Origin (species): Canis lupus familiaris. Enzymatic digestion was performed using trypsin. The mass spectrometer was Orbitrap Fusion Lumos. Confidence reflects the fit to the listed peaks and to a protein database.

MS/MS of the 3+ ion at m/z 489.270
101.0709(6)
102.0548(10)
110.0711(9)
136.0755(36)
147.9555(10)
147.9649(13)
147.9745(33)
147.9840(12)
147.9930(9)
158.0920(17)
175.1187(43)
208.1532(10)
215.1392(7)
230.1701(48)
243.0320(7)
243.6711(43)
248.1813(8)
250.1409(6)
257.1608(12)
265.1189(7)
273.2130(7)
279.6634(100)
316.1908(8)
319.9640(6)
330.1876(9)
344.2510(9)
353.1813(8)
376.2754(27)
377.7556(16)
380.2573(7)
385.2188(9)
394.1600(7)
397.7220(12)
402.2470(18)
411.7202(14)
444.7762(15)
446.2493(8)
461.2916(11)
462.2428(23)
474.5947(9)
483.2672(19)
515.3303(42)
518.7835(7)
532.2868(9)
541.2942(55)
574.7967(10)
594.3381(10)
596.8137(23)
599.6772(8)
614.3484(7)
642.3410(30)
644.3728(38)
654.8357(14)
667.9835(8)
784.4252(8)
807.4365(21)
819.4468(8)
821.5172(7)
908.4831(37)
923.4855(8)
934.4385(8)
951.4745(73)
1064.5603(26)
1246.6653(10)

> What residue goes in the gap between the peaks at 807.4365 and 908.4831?
The residue mass of threonine (T) is 101.0477, which matches the gap of 101.0466.

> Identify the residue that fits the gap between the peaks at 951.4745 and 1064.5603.
The separation is 113.0858, consistent with leucine or isoleucine (L/I) at residue mass 113.0841.

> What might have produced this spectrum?
(tmt)-RGDTYELQVR
Conf.: confident, 99%

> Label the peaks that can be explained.
175.1187: y1, 402.2470: y3, 515.3303: y4, 644.3728: y5, 807.4365: y6, 908.4831: y7, 279.6634: b3^2, 330.1876: b4^2, 411.7202: b5^2, 951.4745: b6, 1064.5603: b7, 596.8137: b8^2, 158.0920: y1-NH3, 257.1608: y2-NH3, 385.2188: y3-NH3, 541.2942: b3-NH3, 642.3410: b4-NH3, 923.4855: a6, 483.2672: precursor-H2O^3, 265.1189: int(TY), 394.1600: int(TYE), 101.0709: imm(Q), 102.0548: imm(E), 136.0755: imm(Y), 230.1701: whole tag

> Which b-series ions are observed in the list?
b3, b4, b5, b6, b7 and b8.

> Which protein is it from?
Dolichyl-diphosphooligosaccharide--protein glycosyltransferase subunit MAGT1 (MAGT1, A0A8C0SXS8), residues 182 to 191.